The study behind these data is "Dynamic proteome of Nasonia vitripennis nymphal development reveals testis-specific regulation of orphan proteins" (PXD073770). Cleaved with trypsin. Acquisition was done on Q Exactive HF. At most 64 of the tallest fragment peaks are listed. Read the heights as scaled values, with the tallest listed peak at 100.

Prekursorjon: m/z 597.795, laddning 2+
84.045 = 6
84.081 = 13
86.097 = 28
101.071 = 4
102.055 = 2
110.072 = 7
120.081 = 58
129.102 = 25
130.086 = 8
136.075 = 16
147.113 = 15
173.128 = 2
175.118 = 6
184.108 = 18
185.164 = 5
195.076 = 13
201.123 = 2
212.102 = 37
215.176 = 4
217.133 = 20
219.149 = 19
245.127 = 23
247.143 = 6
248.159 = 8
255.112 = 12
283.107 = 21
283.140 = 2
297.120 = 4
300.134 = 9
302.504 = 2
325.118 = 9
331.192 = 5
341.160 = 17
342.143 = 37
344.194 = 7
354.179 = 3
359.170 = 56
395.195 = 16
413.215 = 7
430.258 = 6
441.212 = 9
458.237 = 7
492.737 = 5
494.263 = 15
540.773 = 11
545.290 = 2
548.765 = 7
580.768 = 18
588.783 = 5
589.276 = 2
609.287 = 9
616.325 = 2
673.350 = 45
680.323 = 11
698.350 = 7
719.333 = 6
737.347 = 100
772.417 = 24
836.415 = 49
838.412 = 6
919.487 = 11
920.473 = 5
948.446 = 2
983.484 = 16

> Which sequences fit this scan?
  NPFVGADVM(+15.99)TK | 0.99

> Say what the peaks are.
  737.347 y7
  120.081 imm F
  359.170 b3
  836.415 y8
  673.350 y7-CH4SO
  212.102 b2
  342.143 b3-NH3
  129.102 y1-H2O
  772.417 y8-CH4SO
  245.127 internal PF
  217.133 internal PF-CO
  219.149 internal FV-CO
  184.108 a2
  341.160 b3-H2O
  395.195 y3
  983.484 y9
  494.263 y4
  147.113 y1
  195.076 b2-NH3
  84.081 imm K-NH3
  919.487 y9-CH4SO
  540.773 y10^2
  680.323 y6
  609.287 y5
  441.212 b4-NH3
  248.159 y2
  130.086 y1-NH3
  344.194 internal PFV
  458.237 b4
  719.333 y7-H2O
  247.143 internal FV
  588.783 prec-H2O^2
  589.276 prec-NH3^2
  616.325 y6-CH4SO
  545.290 y5-CH4SO

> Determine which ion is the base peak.
The peak at m/z 737.347 comes from y7, that is, the last 7 residues (GADVMTK), charge 1+.